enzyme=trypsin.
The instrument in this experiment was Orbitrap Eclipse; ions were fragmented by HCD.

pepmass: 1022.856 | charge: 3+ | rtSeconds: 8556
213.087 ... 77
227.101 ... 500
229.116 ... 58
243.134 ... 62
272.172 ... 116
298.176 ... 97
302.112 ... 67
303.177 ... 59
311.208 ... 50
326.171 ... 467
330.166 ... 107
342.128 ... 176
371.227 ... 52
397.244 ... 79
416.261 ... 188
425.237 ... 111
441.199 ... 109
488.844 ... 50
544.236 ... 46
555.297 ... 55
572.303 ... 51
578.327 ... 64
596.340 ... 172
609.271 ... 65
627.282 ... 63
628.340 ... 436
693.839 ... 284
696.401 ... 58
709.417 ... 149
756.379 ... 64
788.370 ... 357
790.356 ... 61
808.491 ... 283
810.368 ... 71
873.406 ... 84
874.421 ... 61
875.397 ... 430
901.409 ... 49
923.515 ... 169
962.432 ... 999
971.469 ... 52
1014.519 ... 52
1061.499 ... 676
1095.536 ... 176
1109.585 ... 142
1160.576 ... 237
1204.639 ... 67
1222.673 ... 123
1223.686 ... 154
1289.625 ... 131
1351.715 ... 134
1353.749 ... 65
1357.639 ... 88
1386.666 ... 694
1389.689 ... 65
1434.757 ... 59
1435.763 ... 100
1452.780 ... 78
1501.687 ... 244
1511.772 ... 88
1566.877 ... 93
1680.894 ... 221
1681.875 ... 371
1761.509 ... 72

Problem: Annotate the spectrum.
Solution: 303.177 [y(2) +QR] | 416.261 [y(3) +L] | 628.340 [y(5) +PD] | 788.370 [y(6) +C[+57.0215]] | 875.397 [y(7) +S] | 962.432 [y(8) +S] | 1061.499 [y(9) +V] | 1160.576 [y(10) +V] | 1289.625 [y(11) +E] | 1386.666 [y(12) +P] | 693.839 [y(12)^2] | 1501.687 [y(13) +D] | 596.340 [b(7)] | 709.417 [b(8) +L] | 808.491 [b(9) +V] | 923.515 [b(10) +D] | 1109.585 [b(11) +W] | 1222.673 [b(12) +L] | 1351.715 [b(13) +E] | 1452.780 [b(14) +T] | 1680.894 [b(16) +LD] | 578.327 [b(7)-H2O] | 1434.757 [b(14)-H2O] | 213.087 [int(DP)] | 227.101 [int(PE)] | 229.116 [int(LD)] | 243.134 [int(LE)] | 302.112 [int(DW)] | 326.171 [int(LDP)] | 330.166 [int(TLD)] | 342.128 [int(DPE)] | 371.227 [int(SGLL)] | 425.237 [int(PEVV)] | 441.199 [int(DPEV)] | 544.236 [int(DWLE)] | 1223.686 [b(12)+i] | 1435.763 [b(14)-H2O+i]

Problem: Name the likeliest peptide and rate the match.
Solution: LGPASGLLVDWLETLDPEVVSSC[+57.0215]PDLQR
Probability correct: 0.90

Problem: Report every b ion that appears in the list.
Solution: b7, b8, b9, b10, b11, b12, b13, b14 and b16.

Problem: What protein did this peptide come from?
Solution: Integrator complex subunit 1 (H671_4g13127, A0A061I5S7), residues 1623 to 1650 (not unique: other genes encoding it, 2).

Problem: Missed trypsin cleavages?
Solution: Zero missed sites.

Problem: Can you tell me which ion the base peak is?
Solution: Ion y(8) is the peak at m/z 962.432: the last 8 residues (SSCPDLQR), charge 1+.